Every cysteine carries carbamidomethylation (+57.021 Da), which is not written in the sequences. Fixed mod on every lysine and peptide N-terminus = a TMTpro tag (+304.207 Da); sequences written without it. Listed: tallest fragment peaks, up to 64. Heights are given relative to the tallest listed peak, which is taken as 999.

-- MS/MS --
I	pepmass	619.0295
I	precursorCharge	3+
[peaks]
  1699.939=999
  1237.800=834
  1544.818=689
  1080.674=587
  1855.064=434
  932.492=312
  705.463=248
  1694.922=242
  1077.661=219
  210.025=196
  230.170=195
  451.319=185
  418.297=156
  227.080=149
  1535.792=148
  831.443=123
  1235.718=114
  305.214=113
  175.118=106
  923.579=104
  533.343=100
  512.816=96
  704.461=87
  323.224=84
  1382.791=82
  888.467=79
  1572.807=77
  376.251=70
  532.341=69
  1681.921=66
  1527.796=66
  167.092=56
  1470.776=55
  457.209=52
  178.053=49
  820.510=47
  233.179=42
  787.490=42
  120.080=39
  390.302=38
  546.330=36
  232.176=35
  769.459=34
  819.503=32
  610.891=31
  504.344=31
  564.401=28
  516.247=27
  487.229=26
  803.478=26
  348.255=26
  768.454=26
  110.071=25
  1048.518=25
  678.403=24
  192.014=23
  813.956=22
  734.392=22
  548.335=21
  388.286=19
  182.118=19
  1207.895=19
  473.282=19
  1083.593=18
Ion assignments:
| m/z | ion |
|---|---|
| 175.118 | y1 |
| 473.282 | y4 |
| 734.392 | y6 |
| 831.443 | y7 |
| 932.492 | y8 |
| 376.251 | b1 |
| 923.579 | b3 |
| 512.816 | b4 2+ |
| 1235.718 | b6 |
| 1382.791 | b7 |
| 348.255 | a1 |
| 1855.064 | parent |
| 120.080 | imm. F |
| 305.214 | whole tag |
Possible sequences:
1. AKDTPNFIANR | probable
PTMs: only the fixed ones
Mass error: +3.1 ppm
Bonds covered: 7 of 10
Neutral mass: 1854.067 Da
Order taken from the database: K2-D3, I8-N10

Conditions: Enzyme used for proteolysis: trypsin. Instrument = Orbitrap Exploris 480. Fragments with a clear isotope pattern were recalculated as singly charged ions.